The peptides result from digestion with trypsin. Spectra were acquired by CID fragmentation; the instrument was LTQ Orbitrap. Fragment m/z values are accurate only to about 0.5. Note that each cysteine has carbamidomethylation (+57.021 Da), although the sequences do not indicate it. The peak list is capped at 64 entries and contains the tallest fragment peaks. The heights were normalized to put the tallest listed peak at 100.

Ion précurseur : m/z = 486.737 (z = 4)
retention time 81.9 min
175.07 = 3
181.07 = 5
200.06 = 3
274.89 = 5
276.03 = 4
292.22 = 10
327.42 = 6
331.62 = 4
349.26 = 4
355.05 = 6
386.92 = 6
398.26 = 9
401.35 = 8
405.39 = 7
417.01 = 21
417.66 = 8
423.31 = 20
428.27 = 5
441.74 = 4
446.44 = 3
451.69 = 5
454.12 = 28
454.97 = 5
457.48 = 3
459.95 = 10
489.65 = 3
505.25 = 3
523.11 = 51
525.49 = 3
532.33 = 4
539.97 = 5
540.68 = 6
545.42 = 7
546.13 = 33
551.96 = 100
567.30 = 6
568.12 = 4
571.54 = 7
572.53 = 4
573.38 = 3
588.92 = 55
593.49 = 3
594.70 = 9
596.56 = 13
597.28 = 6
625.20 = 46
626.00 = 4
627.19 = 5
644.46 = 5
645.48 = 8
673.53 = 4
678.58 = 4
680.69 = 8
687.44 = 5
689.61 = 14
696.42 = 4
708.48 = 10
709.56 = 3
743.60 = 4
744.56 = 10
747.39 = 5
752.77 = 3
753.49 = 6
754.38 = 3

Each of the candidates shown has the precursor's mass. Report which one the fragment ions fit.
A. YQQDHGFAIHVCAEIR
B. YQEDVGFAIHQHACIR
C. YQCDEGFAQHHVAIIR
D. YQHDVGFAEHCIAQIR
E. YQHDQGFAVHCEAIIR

C, namely YQCDEGFAQHHVAIIR. Ion types: b and y; matched: 7 for A, 6 for B, 22 for C, 5 for D and 6 for E.

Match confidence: confident, 99%
Assigned peaks: 292.22: b2, 398.26: y10^3+, 401.35: y3, 417.01: y11^3+, 423.31: y7^2+, 459.95: y12^3+, 523.11: y9^2+, 551.96: y14^3+, 567.30: b4, 571.54: y5, 594.70: y15^3+, 596.56: y10^2+, 625.20: y11^2+, 689.61: y12^2+, 696.42: b5, 708.48: y6, 709.56: y6 isotope